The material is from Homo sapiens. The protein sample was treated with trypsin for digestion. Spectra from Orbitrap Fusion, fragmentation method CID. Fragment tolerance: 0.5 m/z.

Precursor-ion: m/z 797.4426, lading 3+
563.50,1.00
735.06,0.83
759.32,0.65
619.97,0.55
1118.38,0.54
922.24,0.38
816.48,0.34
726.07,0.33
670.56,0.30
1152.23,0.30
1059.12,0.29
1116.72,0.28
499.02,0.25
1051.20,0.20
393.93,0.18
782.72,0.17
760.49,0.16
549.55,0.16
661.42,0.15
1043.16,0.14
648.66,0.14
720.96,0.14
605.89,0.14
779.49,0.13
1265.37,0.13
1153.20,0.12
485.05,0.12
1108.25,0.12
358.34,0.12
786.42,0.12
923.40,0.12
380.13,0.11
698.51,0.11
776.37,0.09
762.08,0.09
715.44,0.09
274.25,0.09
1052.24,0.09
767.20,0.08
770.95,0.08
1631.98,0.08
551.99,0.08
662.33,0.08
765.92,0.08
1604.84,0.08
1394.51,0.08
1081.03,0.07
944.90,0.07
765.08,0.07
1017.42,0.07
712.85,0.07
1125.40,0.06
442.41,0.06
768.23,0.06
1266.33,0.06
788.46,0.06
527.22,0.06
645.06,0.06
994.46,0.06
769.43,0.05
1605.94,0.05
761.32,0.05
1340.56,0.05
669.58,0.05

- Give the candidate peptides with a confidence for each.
  - [TMT6plex]-QK[TMT6plex]APLEITEYPC[Carbamidomethyl]VEVR [high, 99%]

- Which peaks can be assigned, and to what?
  [(358.34, "b2(2+)"), (380.13, "y6(2+)"), (393.93, "b3(2+)"), (442.41, "b4(2+)"), (485.05, "y4-NH3"), (499.02, "b5(2+)"), (563.50, "b6(2+)"), (619.97, "b7(2+)"), (645.06, "y5-NH3"), (661.42, "b8-H2O(2+)"), (670.56, "b8(2+)"), (715.44, "b2"), (726.07, "b9-H2O(2+)"), (735.06, "b9(2+)"), (759.32, "y6"), (760.49, "y6 M+1"), (786.42, "b3"), (816.48, "b10(2+)"), (922.24, "y7"), (923.40, "y7 M+1"), (944.90, "b12(2+)"), (994.46, "b13(2+)"), (1017.42, "y15(2+)"), (1051.20, "y8"), (1052.24, "y8 M+1"), (1059.12, "b14(2+)"), (1108.25, "b15(2+)"), (1125.40, "b6"), (1152.23, "y9"), (1153.20, "y9 M+1"), (1265.37, "y10"), (1266.33, "y10 M+1"), (1394.51, "y11"), (1604.84, "y13"), (1605.94, "y13 M+1"), (1631.98, "b10")]

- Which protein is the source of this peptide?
  Ankyrin-2 (ANK2, Q01484), residues 1605 to 1620.

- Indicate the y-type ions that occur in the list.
  y6, y7, y8, y9, y10, y11, y13 and y15.